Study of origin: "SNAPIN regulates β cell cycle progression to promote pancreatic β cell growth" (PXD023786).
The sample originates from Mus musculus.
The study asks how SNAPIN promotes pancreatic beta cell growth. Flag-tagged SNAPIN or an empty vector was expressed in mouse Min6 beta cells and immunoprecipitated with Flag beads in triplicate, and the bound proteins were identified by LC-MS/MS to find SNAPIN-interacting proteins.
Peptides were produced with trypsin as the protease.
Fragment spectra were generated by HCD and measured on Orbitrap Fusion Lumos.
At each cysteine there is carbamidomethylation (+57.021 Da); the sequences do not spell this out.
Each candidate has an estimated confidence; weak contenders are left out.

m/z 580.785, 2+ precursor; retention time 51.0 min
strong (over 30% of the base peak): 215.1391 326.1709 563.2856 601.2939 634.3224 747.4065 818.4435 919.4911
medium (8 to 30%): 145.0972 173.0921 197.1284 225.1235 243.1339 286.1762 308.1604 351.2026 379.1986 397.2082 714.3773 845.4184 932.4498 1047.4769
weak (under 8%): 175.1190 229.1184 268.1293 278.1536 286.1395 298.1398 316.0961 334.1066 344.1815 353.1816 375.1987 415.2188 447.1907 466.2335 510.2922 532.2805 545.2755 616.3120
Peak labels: y1 175.12; b2 229.12; b3-H2O 298.14; y3 375.20; b4 447.19; y5 601.29; y6 714.38; y7 845.42; y8 932.45; y9 1047.48
What it could be:
- LN(deam)SMLPEAER: 99%
Theoretical neutral mass: 1159.5543 Da
Matched intensity: 19%
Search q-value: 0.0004
Species: Mus musculus
Order taken from the database: P6-E7, A8-E9